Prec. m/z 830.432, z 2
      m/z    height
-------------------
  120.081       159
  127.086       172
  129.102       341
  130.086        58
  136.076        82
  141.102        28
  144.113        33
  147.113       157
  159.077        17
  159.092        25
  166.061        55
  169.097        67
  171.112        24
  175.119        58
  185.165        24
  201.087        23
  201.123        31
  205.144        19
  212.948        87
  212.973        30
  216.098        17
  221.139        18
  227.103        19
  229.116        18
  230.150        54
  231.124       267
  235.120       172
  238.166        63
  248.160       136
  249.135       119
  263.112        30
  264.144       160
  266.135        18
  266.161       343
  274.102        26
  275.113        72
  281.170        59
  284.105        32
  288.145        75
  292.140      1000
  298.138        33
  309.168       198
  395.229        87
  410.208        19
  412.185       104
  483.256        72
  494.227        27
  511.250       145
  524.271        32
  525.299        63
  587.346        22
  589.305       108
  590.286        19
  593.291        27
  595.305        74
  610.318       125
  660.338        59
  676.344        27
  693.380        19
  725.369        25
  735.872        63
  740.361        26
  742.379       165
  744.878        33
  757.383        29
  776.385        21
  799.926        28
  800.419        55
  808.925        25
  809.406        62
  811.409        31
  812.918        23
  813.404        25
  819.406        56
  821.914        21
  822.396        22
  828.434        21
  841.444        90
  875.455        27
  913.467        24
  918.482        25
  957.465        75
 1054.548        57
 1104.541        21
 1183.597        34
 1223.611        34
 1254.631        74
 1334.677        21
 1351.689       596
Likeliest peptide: K(+43.01)HPAENVVFAEFTK
Probability correct: 90%
Competing matches: nothing close
Modifications: carbamylation on K1 | Molecular formula: C76H114N20O22 | Species: Dreissena polymorpha
Peak labels: 120.081: imm(F); 129.102: y1-H2O; 130.086: y1-NH3; 141.102: int. PA-CO; 144.113: a1; 147.113: y1; 169.097: int. PA; 201.087: int. AE; 230.150: y2-H2O; 235.120: int. HP; 248.160: y2; 281.170: a2; 292.140: b2-NH3; 298.138: int. PAE; 309.168: b2; 395.229: y3; 410.208: b7^2; 412.185: int. PAEN; 511.250: int. PAENV; 524.271: y4; 595.305: y5; 610.318: int. PAENVV; 676.344: y12^2; 735.872: y13-H2O^2; 742.379: y6; 744.878: y13^2; 757.383: b13^2; 819.406: b7; 821.914: p-NH3^2; 841.444: y7; 918.482: b8; 1054.548: y9; 1183.597: y10; 1254.631: y11; 1334.677: y12-NH3; 1351.689: y12

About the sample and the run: Sample source (organism): Dreissena polymorpha. Cleaved with trypsin. Instrument: Q Exactive HF.